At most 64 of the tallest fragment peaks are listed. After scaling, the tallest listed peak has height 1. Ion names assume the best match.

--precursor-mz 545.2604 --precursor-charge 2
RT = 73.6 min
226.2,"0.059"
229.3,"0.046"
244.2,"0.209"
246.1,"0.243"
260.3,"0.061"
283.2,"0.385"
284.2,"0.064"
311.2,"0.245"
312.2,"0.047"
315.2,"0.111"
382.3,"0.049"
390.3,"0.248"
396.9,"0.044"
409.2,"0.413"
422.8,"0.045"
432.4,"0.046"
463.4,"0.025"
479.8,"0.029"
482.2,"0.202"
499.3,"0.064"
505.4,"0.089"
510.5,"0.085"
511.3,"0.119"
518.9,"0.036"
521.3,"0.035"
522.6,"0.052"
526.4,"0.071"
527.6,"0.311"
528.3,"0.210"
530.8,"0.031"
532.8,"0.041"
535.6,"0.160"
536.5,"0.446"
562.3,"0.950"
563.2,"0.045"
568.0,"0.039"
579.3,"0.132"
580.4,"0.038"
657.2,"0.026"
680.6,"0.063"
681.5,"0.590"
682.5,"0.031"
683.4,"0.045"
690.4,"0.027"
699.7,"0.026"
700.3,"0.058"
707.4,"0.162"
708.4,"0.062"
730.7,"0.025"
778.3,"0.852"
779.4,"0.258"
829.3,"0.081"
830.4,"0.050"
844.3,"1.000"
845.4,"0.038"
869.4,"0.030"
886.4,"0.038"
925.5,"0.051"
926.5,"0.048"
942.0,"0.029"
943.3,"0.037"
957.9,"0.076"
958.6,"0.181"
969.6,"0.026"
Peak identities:
| m/z | ion |
|---|---|
| 511.3 | y4 |
| 681.5 | y6 +LG |
| 844.3 | y7 +Y |
| 958.6 | y8 +N |
| 246.1 | b2 +MN |
| 409.2 | b3 +Y |
| 579.3 | b5 +LG |
| 562.3 | b5-NH3 |
| 536.5 | prec-H2O^2 |
| 563.2 | b5-NH3 iso1 |
| 580.4 | b5 iso1 |
| 682.5 | y6 iso1 |
| 845.4 | y7 iso1 |
Putative IDs:
1. MNYLGDWGK[+6.0201] (95%)
Mods: a heavy SILAC label on K9
Molecular formula: C43[13C]6H70N12O14S
Explained intensity: 45%
Measured neutral mass: 1088.506 Da
Residues whose order the peaks leave open: L4-G5, D6-K9

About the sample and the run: Species of origin: Saccharomyces cerevisiae. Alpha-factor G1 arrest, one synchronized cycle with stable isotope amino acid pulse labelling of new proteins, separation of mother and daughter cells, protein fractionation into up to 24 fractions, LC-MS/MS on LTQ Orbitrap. Experimental condition: material: mother cells; treatment: alpha-factor synchronization; time: one cell cycle after G1 release; fraction: fraction 9. Cleaved with trypsin. Instrument for these spectra: LTQ Orbitrap. Fragment masses are of low resolution, good to about 0.5 m/z.